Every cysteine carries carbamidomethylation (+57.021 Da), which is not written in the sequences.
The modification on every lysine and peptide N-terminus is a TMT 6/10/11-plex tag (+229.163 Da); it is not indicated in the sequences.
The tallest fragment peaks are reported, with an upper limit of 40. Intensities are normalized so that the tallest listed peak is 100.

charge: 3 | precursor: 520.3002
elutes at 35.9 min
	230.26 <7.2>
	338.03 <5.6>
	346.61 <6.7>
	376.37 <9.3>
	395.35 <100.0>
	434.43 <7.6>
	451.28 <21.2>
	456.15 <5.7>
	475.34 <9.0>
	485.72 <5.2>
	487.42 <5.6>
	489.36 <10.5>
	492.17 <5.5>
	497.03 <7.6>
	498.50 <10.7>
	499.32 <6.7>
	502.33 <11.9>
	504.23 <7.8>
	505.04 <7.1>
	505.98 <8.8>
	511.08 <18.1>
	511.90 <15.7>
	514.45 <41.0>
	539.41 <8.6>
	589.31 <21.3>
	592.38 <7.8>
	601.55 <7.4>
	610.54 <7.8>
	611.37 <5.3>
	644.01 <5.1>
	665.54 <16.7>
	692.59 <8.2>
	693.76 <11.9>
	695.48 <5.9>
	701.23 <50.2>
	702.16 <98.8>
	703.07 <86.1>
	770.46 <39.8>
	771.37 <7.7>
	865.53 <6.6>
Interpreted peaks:
b3++: 395.35
parent-H2O+++: 514.45
y4+: 770.46
b5++: 511.08
y1+: 376.37
b4++: 475.34
y2+: 539.41
y3+: 610.54
y4+ M+1: 771.37
y5-H2O++: 434.43
b2++: 338.03
Match: SKDCAYK
ID confidence: 95%
Other contenders: -
Mods: only the fixed ones | Molecular formula: C60[13C]12H118N13[15N]3O19S | Matched intensity: 35% | Backbone bonds with an ion: 5 of 6 | Stretches of unproven order: S1-K2

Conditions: Taxonomy: Homo sapiens. Digested with trypsin. How were the spectra acquired? On Orbitrap Fusion Lumos, using CID. Fragment masses are of low resolution, good to about 0.5 m/z.